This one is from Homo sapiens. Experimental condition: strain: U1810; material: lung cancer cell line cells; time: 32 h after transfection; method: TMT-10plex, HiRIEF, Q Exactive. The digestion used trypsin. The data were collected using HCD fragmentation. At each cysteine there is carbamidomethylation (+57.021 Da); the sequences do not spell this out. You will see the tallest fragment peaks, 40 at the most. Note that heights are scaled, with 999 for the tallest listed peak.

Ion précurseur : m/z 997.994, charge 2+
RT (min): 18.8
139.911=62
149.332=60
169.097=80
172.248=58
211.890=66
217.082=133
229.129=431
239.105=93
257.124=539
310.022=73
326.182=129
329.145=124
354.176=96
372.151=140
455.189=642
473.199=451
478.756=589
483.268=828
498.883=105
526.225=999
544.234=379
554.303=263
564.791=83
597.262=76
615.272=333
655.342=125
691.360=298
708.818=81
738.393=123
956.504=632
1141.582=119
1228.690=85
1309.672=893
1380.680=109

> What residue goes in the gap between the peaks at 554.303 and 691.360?
A gap of 137.057 fits histidine (H), residue mass 137.059.

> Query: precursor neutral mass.
First m/z − 1.00728, then × 2: 1993.973 Da.

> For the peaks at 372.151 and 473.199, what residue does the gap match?
The residue mass of threonine (T) is 101.048, which matches the gap of 101.048.

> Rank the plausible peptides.
(+43.01)-GGVDTAAAPAGGAPPAHAPGPGR
Posterior probability: 0.99
Could also be: none in contention

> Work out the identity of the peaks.
mz,ion
526.225,b6-H2O
1309.672,y15
483.268,y5
455.189,b5-H2O
956.504,y10
257.124,b3
473.199,b5
229.129,a3
544.234,b6
615.272,b7
691.360,y7
554.303,y6
372.151,b4
217.082,internal DT
655.342,y15++
1141.582,y13
354.176,internal PAGGA
169.097,internal AP
597.262,b7-H2O

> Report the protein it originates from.
EKC/KEOPS complex subunit LAGE3 (LAGE3, Q14657), residues 25 to 47.